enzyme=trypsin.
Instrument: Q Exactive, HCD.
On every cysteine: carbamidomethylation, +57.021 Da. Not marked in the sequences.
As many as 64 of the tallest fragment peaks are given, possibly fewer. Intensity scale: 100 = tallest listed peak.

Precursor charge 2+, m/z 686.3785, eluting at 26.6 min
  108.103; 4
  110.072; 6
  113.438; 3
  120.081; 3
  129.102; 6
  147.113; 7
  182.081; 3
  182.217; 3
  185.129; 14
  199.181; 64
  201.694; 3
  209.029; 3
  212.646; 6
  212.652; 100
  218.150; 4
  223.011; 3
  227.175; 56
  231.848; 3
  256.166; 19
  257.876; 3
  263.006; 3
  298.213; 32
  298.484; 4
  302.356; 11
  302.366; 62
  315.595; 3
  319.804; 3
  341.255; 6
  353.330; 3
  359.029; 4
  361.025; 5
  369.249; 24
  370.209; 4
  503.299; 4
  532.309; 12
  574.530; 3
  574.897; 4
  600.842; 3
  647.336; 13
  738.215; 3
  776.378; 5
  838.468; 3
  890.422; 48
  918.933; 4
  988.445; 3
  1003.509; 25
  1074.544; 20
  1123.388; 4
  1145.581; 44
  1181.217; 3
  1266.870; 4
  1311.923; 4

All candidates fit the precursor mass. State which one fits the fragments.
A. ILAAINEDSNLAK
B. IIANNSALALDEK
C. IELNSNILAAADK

ILAAINEDSNLAK, listed as A. The b and y ion matches total 12 for A, 5 for B and 1 for C.

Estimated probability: 99%
Peak assignments: a2 at 199.18, b2 at 227.18, y8 at 890.42, y11 at 1145.58, b3 at 298.21, y9 at 1003.51, b4 at 369.25, y10 at 1074.54, internal-LAA at 256.17, internal-LA at 185.13, y6 at 647.34, y5 at 532.31, y1 at 147.11, a4 at 341.26, y1-H2O at 129.10, y7 at 776.38, internal-AAIN at 370.21, y2 at 218.15